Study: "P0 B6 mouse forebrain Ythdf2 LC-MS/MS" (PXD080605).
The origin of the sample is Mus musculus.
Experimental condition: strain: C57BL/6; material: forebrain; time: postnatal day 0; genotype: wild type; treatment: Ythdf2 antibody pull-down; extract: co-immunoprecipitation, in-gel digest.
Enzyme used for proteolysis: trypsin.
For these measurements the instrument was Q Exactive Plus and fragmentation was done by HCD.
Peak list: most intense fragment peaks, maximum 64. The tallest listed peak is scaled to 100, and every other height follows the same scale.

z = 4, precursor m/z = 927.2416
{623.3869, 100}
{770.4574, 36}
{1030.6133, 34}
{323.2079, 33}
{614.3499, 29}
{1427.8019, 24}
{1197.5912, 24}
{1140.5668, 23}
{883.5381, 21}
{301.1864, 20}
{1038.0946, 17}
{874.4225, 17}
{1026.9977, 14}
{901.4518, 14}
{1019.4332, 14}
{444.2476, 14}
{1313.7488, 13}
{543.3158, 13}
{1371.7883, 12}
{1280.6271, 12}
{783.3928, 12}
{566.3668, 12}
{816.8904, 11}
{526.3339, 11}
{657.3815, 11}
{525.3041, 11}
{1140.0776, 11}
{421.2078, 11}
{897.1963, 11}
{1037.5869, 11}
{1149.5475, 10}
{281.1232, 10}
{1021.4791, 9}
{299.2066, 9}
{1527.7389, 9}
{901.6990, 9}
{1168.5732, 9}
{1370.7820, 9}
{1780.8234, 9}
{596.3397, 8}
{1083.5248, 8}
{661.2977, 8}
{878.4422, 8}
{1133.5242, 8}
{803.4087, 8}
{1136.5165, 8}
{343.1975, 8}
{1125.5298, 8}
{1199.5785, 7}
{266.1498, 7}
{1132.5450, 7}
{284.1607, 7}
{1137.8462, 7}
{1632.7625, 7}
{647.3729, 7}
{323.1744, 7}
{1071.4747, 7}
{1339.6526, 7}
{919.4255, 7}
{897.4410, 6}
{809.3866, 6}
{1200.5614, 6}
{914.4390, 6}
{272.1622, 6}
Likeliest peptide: VDKTVAPSTC[Carbamidomethyl]SKPTC[Carbamidomethyl]PPPELLGGPSVFIFPPKPK[Carbamidomethyl]
Conf.: very low
Precursor neutral mass: 3704.937 Da
Annotated peaks: 301.1864 -> y2, 526.3339 -> y4, 623.3869 -> y5, 770.4574 -> y6, 883.5381 -> y7, 1030.6133 -> y8, 1313.7488 -> y11, 657.3815 -> y11^2, 1370.7820 -> y12, 1427.8019 -> y13, 1037.5869 -> y19^2, 343.1975 -> b3, 444.2476 -> b4, 543.3158 -> b5, 272.1622 -> b5^2, 614.3499 -> b6, 1632.7625 -> b15, 816.8904 -> b15^2, 1026.9977 -> b19^2, 1083.5248 -> b20^2, 1140.0776 -> b21^2, 1168.5732 -> b22^2, 284.1607 -> y2-NH3, 525.3041 -> b5-H2O, 596.3397 -> b6-H2O, 1280.6271 -> b25-NH3^2, 323.2079 -> int(PPK), 421.2078 -> int(PPPE), 647.3729 -> int(PPPELL), 661.2977 -> int(PSTC[Carbamidomethyl]SK), 1038.0946 -> y19^2 iso1, 1371.7883 -> y12 iso1